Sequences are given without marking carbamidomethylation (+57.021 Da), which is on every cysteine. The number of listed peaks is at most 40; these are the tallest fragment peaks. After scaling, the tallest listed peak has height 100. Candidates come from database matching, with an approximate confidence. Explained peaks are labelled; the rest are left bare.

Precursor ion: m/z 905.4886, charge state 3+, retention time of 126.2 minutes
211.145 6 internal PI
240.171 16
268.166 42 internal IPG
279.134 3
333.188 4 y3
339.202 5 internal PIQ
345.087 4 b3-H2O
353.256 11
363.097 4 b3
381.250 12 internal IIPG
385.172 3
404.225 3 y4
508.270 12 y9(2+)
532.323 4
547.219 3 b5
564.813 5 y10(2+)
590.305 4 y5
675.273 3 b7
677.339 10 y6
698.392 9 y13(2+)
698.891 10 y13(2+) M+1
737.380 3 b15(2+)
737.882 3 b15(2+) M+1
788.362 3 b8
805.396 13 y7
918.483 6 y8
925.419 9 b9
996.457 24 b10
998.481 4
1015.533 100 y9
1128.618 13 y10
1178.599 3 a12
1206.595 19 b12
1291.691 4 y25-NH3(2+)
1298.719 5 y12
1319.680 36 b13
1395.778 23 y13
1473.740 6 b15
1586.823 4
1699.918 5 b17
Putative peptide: DSCLAAGIHAPIIPGILPIQSWAGTR
How sure: 99%
PTMs: only the fixed ones
Calculated monoisotopic mass: 2713.4374 Da
Precursor error: +2.4 ppm
Matched intensity: 90%
Source protein: Methylenetetrahydrofolate reductase (Pden_2319, A1B4G6)
Residues: 183-208
Species: Paracoccus denitrificans
Observed mass: 2713.444 Da

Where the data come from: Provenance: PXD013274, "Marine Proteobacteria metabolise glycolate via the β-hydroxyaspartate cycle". Material from Paracoccus denitrificans PD1222 was analysed. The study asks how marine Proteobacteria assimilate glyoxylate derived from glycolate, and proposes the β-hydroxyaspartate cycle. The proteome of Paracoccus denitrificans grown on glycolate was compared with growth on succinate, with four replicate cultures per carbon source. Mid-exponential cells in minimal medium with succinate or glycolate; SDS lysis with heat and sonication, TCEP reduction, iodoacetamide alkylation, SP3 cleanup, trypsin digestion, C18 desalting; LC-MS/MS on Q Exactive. Sample conditions: strain: PD1222; material: cells; time: mid-exponential phase; extract: SDS lysate, tryptic peptides (SP3). Enzyme: trypsin. The measurements were made on Q Exactive.